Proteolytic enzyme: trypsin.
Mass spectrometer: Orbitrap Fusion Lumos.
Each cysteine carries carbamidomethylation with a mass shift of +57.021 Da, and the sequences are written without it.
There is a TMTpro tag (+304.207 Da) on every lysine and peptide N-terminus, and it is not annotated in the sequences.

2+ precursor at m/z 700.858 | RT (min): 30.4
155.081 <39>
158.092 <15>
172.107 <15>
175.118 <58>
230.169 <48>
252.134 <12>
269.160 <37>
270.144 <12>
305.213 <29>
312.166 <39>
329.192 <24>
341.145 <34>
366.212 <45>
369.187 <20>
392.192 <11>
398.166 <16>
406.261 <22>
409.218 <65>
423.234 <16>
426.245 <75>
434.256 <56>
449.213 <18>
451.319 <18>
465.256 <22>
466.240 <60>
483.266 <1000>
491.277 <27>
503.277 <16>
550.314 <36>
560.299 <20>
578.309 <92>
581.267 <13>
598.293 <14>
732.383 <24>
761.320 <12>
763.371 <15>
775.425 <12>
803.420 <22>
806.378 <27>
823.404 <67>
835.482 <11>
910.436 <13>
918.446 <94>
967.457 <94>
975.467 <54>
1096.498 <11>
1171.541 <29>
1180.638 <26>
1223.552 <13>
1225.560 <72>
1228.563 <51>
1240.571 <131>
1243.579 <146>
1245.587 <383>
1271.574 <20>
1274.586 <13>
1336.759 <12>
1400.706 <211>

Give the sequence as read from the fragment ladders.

The 2+ precursor ion, m/z 700.858, has neutral mass 1399.701 Da.

Series: y; read from: C-terminus; start: water plus a proton (19.018):
y1 175.118: +156.100 = R
y3 329.192: +154.074 = a gap, perhaps G + P
y4 426.245: +97.053 = P
y5 483.266: +57.021 = G
y6 598.293: +115.027 = D
y 823.404: +225.111 = a gap, perhaps P + Q
y 910.436: +87.032 = S
y 967.457: +57.021 = G
What is left from the last y ion to MH+: 433.25 = E with the terminal +304.21

The b-ion series, read from the N-terminus, with a start of 1.007 (one proton):
b1 434.256: +433.249 = E with the terminal +304.21
b2 491.277: +57.021 = G
b3 578.309: +87.032 = S
b5 732.383: +154.074 = a gap, perhaps G + P
b6 803.420: +71.037 = A
b7 918.446: +115.026 = D
b8 975.467: +57.021 = G

Combined: EGS{154.074}ADGP{154.074}R. These steps give only the mass of each gap.

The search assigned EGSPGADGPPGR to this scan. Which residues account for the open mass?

154.074 = PG (calculated 154.074)
154.074 = PG (calculated 154.074)
Peptide mass: 1399.702 Da (calculated).

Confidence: 99%
What each peak is: 155.081 int(PG), 158.092 y1-NH3, 175.118 y1, 252.134 int(GPP), 305.213 tag ion, 312.166 y3-NH3, 329.192 y3, 341.145 int(PGAD), 398.166 int(PGADG), 406.261 a1, 409.218 y4-NH3, 426.245 y4, 434.256 b1, 466.240 y5-NH3, 483.266 y5, 491.277 b2, 550.314 a3, 560.299 b3-H2O, 578.309 b3, 581.267 y6-NH3, 598.293 y6, 732.383 b5, 775.425 a6, 803.420 b6, 806.378 y9-NH3, 823.404 y9, 910.436 y10, 918.446 b7, 967.457 y11, 975.467 b8, 1400.706 precursor